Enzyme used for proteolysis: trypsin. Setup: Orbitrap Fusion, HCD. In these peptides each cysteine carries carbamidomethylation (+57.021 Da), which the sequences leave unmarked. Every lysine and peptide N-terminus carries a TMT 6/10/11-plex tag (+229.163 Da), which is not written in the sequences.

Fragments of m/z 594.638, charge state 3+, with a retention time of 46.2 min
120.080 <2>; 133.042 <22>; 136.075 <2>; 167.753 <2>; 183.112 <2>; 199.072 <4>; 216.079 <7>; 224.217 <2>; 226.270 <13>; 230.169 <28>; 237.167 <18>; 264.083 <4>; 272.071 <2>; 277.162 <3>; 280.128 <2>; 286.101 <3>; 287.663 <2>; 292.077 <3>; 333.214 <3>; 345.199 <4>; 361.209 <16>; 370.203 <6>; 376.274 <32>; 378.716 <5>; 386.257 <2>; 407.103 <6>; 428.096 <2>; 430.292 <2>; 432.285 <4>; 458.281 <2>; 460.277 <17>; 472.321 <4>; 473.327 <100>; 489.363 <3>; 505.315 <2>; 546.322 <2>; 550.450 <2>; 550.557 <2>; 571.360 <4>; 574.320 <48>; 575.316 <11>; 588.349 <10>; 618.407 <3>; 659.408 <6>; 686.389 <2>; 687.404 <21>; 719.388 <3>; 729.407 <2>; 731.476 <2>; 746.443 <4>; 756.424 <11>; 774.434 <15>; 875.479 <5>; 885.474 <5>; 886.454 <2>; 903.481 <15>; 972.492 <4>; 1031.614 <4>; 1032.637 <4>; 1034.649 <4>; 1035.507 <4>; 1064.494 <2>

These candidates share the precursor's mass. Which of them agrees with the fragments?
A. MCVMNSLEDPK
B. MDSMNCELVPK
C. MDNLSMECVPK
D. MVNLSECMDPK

Chosen: D (MVNLSECMDPK). The matched b and y ions number 5 for A, 4 for B, 4 for C and 11 for D.

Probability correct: 0.99
Labelled peaks:
imm C(cam)	133.04
intact tag	230.17
y2^2	237.17
int. CM-CO	264.08
int. CM	292.08
a1	333.21
b1	361.21
y1	376.27
int. CMD	407.10
a2	432.29
b2	460.28
y2	473.33
a3	546.32
b3	574.32
y3	588.35
a4	659.41
b4	687.40
y4	719.39
a5	746.44
b5-H2O	756.42
b5	774.43
a6	875.48
b6-H2O	885.47
b6-NH3	886.45
b6	903.48